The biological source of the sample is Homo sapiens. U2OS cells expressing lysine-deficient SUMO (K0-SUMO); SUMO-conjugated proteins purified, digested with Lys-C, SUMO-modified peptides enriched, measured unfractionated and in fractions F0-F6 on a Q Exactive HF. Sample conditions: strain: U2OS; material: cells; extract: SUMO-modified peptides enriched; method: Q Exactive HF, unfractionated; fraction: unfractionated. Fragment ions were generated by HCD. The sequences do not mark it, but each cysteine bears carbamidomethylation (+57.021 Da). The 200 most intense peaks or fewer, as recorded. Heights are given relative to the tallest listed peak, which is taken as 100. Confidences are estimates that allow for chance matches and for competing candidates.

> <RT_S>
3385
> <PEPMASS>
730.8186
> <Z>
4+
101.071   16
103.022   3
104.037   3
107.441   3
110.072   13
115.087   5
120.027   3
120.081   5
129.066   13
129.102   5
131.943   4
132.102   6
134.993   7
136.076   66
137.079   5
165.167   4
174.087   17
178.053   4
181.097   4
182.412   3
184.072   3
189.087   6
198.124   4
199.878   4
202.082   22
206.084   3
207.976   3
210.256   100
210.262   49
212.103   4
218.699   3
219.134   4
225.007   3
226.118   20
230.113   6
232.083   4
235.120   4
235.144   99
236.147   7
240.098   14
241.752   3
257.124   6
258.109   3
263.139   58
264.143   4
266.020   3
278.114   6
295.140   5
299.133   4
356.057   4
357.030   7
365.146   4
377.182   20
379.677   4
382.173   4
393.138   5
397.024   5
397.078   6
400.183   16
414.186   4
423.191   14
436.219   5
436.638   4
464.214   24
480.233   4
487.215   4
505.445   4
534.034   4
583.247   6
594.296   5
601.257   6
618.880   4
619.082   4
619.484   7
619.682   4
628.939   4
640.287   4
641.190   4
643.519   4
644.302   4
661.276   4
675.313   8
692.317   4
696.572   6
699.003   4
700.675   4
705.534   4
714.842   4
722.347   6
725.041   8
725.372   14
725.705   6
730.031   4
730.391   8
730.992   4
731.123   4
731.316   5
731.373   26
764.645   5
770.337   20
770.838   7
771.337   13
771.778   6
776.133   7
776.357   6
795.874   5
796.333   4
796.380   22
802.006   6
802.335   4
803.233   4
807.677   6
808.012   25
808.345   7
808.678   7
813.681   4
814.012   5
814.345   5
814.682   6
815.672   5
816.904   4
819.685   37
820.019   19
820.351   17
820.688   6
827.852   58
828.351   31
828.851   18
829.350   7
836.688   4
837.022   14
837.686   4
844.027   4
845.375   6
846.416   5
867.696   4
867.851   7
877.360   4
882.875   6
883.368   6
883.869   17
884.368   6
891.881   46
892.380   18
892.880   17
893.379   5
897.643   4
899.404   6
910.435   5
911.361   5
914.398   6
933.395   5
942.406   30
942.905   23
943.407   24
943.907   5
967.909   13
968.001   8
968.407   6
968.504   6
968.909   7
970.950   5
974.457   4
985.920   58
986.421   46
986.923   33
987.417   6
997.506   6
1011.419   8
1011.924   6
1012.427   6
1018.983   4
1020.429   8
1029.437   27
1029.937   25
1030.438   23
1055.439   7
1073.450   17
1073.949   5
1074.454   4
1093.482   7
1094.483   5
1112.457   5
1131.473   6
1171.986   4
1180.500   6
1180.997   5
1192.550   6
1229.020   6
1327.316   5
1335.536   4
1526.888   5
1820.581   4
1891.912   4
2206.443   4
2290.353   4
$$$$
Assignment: VYNSPTNSSSTQDSMEVGHSHHSMTSL - confident, 99%
PTMs: none
Chemical formula: C118H182N36O47S2
Calculated mass: 2919.2399 Da
Mass error: +1.8 ppm
Share of listed intensity explained: 55%
Bond coverage: 18 of 26
Protein: Dual specificity tyrosine-phosphorylation-regulated kinase 1A (DYRK1A, Q13627)
Position in protein: 632-658
Species: Homo sapiens
Measured neutral mass: 2919.245 Da
Ions assigned: imm Q at 101.07 | imm H at 110.07 | y_1 at 132.10 | imm Y at 136.08 | imm Y M+1 at 137.08 | int(NS-CO) at 174.09 | int(NS-H2O) at 184.07 | int(ST) at 189.09 | int(NS) at 202.08 | int(TQ-H2O) at 212.10 | y_2 at 219.13 | int(TQ) at 230.11 | a_2 at 235.14 | a_2 M+1 at 236.15 | b_2 at 263.14 | b_2 M+1 at 264.14 | int(YN) at 278.11 | int(NSP) at 299.13 | int(YNS) at 365.15 | b_3 at 377.18 | int(NSPT) at 400.18 | a_4 at 436.22 | b_4 at 464.21 | int(PTNSS) at 487.22 | b_6-H2O at 644.30 | y_6 at 675.31 | y_14++ at 770.34 | y_14++ M+1 at 770.84 | b_7 at 776.36 | y_23+++ at 819.69 | y_23+++ M+1 at 820.02 | y_23+++ M+2 at 820.35 | y_23+++ M+3 at 820.69 | y_15++ at 827.85 | y_15++ M+1 at 828.35 | y_15++ M+2 at 828.85 | y_15++ M+3 at 829.35 | b_8-H2O at 845.38 | b_24+++ at 867.70 | y_16-H2O++ at 882.88 | y_16++ at 891.88 | y_16++ M+1 at 892.38 | y_16++ M+2 at 892.88 | y_16++ M+3 at 893.38 | y_8 at 899.40 | b_9-NH3 at 933.40 | y_17++ at 942.41 | y_17++ M+1 at 942.91 | y_17++ M+2 at 943.41 | y_17++ M+3 at 943.91 | y_18++ at 985.92 | y_18++ M+1 at 986.42 | y_18++ M+2 at 986.92 | y_18++ M+3 at 987.42 | b_10-NH3 at 1020.43 | y_19++ at 1029.44 | y_19++ M+1 at 1029.94 | y_19++ M+2 at 1030.44 | y_10 at 1093.48 | y_10 M+1 at 1094.48 | y_22-NH3++ at 1171.99 | y_22++ at 1180.50 | y_22++ M+1 at 1181.00 | y_11 at 1192.55 | y_23++ at 1229.02